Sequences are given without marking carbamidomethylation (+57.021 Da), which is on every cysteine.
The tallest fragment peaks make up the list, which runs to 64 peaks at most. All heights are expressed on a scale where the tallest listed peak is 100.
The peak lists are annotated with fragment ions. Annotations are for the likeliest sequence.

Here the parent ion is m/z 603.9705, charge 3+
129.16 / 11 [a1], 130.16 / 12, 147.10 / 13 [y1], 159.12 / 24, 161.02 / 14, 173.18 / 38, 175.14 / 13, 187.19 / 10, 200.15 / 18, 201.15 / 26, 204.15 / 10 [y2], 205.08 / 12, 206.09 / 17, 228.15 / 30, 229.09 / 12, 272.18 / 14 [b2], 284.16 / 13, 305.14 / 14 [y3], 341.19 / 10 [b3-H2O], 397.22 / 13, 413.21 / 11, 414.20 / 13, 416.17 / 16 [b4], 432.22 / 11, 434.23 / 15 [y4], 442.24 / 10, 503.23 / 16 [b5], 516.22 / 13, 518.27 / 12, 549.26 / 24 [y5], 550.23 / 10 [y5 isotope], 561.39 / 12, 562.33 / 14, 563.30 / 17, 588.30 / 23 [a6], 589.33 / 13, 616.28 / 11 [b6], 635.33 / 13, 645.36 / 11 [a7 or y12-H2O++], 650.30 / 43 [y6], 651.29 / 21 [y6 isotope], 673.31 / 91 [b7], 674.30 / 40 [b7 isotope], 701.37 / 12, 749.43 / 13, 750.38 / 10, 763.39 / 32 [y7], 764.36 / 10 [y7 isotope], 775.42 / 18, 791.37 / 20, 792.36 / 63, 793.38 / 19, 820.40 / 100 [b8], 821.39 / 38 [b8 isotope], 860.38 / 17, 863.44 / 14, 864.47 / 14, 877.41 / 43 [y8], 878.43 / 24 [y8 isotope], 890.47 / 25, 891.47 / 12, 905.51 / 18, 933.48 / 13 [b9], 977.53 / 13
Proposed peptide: RDSGSIGFINLTDETGK
Probability: 99%
PTMs: none
Calculated mass: 1808.8905 Da
Intensity explained: 50%
Backbone bonds with an ion: 14 of 16
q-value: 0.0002
Source protein: Lysine--tRNA ligase (lysS, Q112I8)

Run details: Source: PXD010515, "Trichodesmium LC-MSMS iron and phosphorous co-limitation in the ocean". In terms of species, the sample is from Trichodesmium erythraeum IMS101. Sample details: strain: IMS101. Proteolysis: trypsin. The mass spectrometer used for acquisition was Orbitrap Fusion. The fragment scans are low resolution (about ±0.5 m/z).